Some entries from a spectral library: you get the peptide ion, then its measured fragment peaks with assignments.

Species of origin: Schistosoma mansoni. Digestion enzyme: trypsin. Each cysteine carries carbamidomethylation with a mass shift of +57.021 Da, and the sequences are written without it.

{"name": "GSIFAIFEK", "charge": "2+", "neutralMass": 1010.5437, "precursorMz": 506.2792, "peaks": [[70.065, 110], [72.081, 48], [74.061, 13], [80.357, 52], [84.045, 17, "imm E-18"], [84.081, 86, "imm K-17"], [86.097, 999, "imm L/I"], [99.056, 26], [110.072, 25], [120.081, 154, "imm F"], [129.102, 82, "y1-18"], [130.086, 36, "y1-17"], [136.076, 20], [145.061, 15, "b2"], [147.113, 80, "y1"], [173.129, 35], [175.119, 16], [185.129, 19, "int(AI)"], [191.118, 13, "int(FA-28)"], [212.139, 15], [219.113, 45, "int(FA)"], [233.124, 14], [233.165, 48, "int(IF-28)"], [240.134, 104, "b3-18"], [249.123, 11, "int(FE-28)"], [258.145, 80, "b3"], [261.160, 51, "int(IF)"], [276.155, 63, "y2"], [277.117, 42, "int(FE)"], [287.150, 12], [287.176, 11], [303.503, 13], [332.196, 71, "int(IFA)"], [393.625, 34], [419.996, 12], [423.224, 182, "y3"], [451.271, 10], [536.309, 97, "y4"], [607.345, 190, "y5"], [754.413, 272, "y6"], [822.059, 10], [829.999, 11], [936.421, 11], [956.979, 12]]}
Match confidence: secure

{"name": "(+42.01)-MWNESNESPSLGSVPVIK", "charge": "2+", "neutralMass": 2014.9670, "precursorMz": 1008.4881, "peaks": [[147.113, 95, "y1"], [147.126, 12], [159.092, 352, "imm W"], [169.133, 76, "int(VP-28)"], [174.292, 16], [185.055, 21], [187.087, 49], [197.128, 161, "int(VP)"], [216.098, 16, "int(NE-28)"], [226.083, 33, "int(NE-18)"], [244.093, 114, "int(NE)"], [252.409, 12], [260.197, 188, "y2"], [273.135, 20, "int(WN-28)"], [284.103, 116], [301.129, 226, "int(WN)"], [303.499, 15], [310.213, 67, "int(PVI)"], [313.115, 29, "int(NES-18)"], [314.098, 12], [331.125, 75, "int(NES)"], [355.199, 19, "int(PSLG)"], [360.138, 56, "b2"], [392.149, 48], [392.186, 29], [402.178, 13], [413.144, 98], [427.158, 12], [430.171, 155, "int(WNE)"], [456.318, 999, "y4"], [472.185, 19], [474.181, 49, "b3"], [482.169, 23], [495.292, 28], [523.289, 62], [541.298, 54, "int(PSLGSV)"], [555.386, 28, "y5"], [574.211, 22], [596.218, 14], [603.222, 195, "b4"], [610.317, 34], [645.224, 21], [690.258, 19, "b5"], [699.438, 177, "y7"], [743.273, 18], [760.292, 24], [762.669, 18], [812.519, 24, "y8"], [840.409, 18], [916.311, 24, "b7-17"], [933.339, 115, "b7"], [996.607, 374, "y10"], [1003.348, 38, "b8-17"], [1033.483, 19], [1083.640, 243, "y11"], [1111.963, 20], [1207.527, 23], [1212.682, 79, "y12"], [1326.724, 37, "y13"], [1358.661, 23], [1365.278, 23], [1413.750, 130, "y14"], [1568.464, 79], [1568.722, 233]]}
Match confidence: secure

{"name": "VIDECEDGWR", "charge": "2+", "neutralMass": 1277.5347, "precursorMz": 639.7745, "peaks": [[101.071, 87], [102.056, 106, "imm E"], [110.071, 70], [120.081, 378], [127.087, 58], [129.102, 350], [130.086, 121], [136.076, 209], [145.097, 111], [147.113, 182], [155.082, 82], [173.092, 63], [173.128, 632], [175.119, 234, "y1"], [183.149, 126], [185.165, 613, "a2"], [187.144, 192], [191.118, 87], [197.129, 43], [199.513, 78], [201.123, 386], [213.159, 133, "b2"], [215.139, 123], [217.082, 48], [219.113, 35], [243.134, 36], [247.108, 89], [248.161, 61], [275.207, 40], [330.166, 183], [344.125, 110], [348.187, 143], [362.134, 39], [418.220, 370, "y3"], [444.294, 41], [447.256, 43], [533.246, 85, "y4"], [534.307, 80], [643.279, 55], [649.333, 227], [662.286, 57, "y5"], [663.331, 48], [683.421, 208], [731.403, 120], [741.257, 146], [762.414, 69], [764.379, 169], [817.412, 49], [822.318, 275, "y6"], [835.417, 295], [846.423, 45], [859.468, 202], [878.443, 60], [916.491, 72], [929.464, 48], [948.502, 131], [951.360, 203, "y7"], [1000.495, 54], [1059.508, 51], [1064.506, 62], [1066.388, 999, "y8"], [1077.532, 45], [1080.453, 36], [1179.475, 61, "y9"]]}
Match confidence: secure